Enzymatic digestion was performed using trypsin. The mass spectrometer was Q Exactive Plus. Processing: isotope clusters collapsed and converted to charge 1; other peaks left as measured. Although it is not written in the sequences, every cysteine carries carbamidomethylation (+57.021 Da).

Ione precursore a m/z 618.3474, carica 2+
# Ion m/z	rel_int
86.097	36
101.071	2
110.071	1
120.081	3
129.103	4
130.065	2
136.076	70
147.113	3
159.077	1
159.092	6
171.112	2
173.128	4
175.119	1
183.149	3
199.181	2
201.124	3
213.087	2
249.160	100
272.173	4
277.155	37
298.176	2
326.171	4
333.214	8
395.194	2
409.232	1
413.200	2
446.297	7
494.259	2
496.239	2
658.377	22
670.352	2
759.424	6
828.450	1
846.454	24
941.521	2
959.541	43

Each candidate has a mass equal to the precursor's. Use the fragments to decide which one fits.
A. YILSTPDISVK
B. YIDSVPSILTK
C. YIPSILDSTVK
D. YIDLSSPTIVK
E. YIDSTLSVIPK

Which one? A, YILSTPDISVK.

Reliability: confident
Peak assignments:
- 147.113: y1
- 333.214: y3
- 446.297: y4
- 658.377: y6
- 759.424: y7
- 846.454: y8
- 959.541: y9
- 277.155: b2
- 129.103: y1-H2O
- 828.450: y8-H2O
- 249.160: a2
- 173.128: int. LS-CO
- 201.124: int. LS
- 213.087: int. PD
- 326.171: int. PDI
- 413.200: int. PDIS
- 86.097: immonium L/I
- 136.076: immonium Y